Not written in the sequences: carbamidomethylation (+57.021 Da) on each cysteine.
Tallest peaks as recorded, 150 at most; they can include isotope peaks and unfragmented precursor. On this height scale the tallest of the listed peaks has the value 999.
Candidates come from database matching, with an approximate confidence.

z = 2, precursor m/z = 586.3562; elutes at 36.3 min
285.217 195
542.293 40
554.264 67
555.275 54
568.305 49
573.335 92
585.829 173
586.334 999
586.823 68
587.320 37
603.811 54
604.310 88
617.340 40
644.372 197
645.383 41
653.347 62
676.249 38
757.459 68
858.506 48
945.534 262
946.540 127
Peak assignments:
945.53,y9
644.37,y6
946.54,y9 M+1
573.34,y5
757.46,y7
858.51,y8
Interpretation: LLSTIAGEVLR
Match confidence: 99%
Theoretical neutral mass: 1170.6972 Da
Intensity explained: 28%
Bond coverage: 5 of 10
Precursor neutral mass: 1170.698 Da

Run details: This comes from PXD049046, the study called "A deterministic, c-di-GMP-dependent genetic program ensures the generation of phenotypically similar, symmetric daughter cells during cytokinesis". The sample analysed here came from Myxococcus xanthus. The sample: material: cells; treatment: biotin 100 µM and cephalexin 35 µg/ml; time: 4 h; medium: 1% CTT liquid medium; extract: streptavidin enrichment of biotinylated proteins, on-bead tryptic digest. The sample was digested using trypsin. Precursors were fragmented using HCD; instrument: Orbitrap Exploris 480.